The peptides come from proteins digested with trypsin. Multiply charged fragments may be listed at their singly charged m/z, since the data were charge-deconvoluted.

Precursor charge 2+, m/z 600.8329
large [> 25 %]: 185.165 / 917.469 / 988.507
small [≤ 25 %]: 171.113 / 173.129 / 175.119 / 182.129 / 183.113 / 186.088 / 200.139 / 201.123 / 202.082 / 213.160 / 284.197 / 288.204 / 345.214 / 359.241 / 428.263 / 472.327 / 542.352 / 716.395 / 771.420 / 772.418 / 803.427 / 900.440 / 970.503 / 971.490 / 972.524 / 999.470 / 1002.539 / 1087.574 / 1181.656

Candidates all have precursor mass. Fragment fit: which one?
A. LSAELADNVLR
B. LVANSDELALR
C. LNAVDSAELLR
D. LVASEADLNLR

Answer: B
For the b and y ions, the match counts are 4 for A, 11 for B, 4 for C and 7 for D.

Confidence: 0.99
Matched peaks: 988.507 (y9), 185.165 (a2), 917.469 (y8), 803.427 (y7), 213.160 (b2), 716.395 (y6), 971.490 (y9-NH3), 1087.574 (y10), 900.440 (y8-NH3), 472.327 (y4), 175.119 (y1), 359.241 (y3), 284.197 (b3), 970.503 (y9-H2O), 186.088 (internal AN), 288.204 (y2), 202.082 (internal NS), 171.113 (internal VA)